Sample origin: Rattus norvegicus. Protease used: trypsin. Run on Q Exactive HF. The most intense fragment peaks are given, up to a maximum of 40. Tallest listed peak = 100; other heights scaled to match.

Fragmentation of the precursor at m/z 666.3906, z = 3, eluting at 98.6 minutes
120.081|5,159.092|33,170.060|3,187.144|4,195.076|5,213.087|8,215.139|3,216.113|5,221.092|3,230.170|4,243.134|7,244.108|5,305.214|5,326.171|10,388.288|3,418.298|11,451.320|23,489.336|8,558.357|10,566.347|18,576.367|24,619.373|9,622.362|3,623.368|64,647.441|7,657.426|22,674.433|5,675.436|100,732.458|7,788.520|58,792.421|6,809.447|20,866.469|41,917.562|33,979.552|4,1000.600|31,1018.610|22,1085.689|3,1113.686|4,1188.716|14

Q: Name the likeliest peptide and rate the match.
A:
  [TMTpro]-IASVIETLGWGDK[TMTpro], probability 0.99

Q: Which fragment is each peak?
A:
159.09  immonium W
187.14  int. TL-CO
215.14  int. TL
216.11  int. GW-CO
243.13  int. IE
244.11  int. GW
305.21  cleaved tag
418.30  b1
451.32  y1
489.34  b2
558.36  b3-H2O
566.35  y2
576.37  b3
623.37  y3
647.44  a4
657.43  b4-H2O
675.44  b4
788.52  b5
792.42  y4-NH3
809.45  y4
866.47  y5
917.56  b6
979.55  y6
1000.60  b7-H2O
1018.61  b7
1113.69  b8-H2O
1188.72  b9